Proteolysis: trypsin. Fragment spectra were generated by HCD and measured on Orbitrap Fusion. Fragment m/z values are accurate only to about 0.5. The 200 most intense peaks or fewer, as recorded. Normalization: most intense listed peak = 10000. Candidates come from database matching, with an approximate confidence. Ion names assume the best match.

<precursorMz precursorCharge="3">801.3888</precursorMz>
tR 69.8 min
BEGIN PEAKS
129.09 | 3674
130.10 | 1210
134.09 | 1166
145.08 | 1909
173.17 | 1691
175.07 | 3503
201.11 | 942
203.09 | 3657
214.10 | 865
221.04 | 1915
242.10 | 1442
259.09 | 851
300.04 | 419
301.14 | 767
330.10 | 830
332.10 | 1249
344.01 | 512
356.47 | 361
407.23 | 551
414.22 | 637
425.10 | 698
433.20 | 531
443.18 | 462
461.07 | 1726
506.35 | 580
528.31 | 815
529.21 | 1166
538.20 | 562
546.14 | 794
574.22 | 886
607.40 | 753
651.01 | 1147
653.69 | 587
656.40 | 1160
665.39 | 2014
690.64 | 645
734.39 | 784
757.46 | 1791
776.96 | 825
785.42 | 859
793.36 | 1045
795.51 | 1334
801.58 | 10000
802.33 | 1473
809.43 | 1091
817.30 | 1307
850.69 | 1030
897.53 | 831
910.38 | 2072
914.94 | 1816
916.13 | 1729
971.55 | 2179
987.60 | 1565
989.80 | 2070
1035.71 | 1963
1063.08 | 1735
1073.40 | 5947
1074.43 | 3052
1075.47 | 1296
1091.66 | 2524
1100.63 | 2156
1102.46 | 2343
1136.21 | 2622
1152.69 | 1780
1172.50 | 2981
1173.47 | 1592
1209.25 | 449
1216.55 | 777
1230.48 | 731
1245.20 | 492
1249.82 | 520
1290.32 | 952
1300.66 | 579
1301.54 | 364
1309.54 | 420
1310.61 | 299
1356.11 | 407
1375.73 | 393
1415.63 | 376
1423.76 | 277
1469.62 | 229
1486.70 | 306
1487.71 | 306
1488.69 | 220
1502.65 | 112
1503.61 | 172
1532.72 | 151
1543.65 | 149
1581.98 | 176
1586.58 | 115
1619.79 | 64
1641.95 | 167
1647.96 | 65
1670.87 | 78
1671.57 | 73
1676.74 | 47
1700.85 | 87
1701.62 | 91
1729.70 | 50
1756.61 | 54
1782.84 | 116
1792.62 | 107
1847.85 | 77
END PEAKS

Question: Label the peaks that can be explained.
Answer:
* 134.09 = y1 +D
* 221.04 = y2 +S
* 425.10 = y4 +FG
* 538.20 = y5 +L
* 809.43 = y7 +RD
* 910.38 = y8 +T
* 1073.40 = y9 +Y
* 1172.50 = y10 +V
* 1300.66 = y11 +K
* 651.01 = y11(2+)
* 1415.63 = y12 +D
* 1543.65 = y13 +Q
* 1100.63 = y19(2+)
* 734.39 = y19(3+)
* 1136.21 = y20(2+) +A
* 203.09 = b2 +MA
* 1102.46 = b10
* 1230.48 = b11 +K
* 665.39 = b12(2+) +V
* 989.80 = b17(2+)
* 1063.08 = b18(2+) +F
* 1091.66 = b19(2+) +G
* 175.07 = a2
* 795.51 = precursor-H2O(3+)
* 1074.43 = y9 13C
* 1173.47 = y10 13C
* 1301.54 = y11 13C

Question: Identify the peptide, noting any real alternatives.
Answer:
* MASELLDVQDKVYTRDLFGSD, 98%

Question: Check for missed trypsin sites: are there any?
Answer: Missed cleavage count: 2; located after K11 and R15.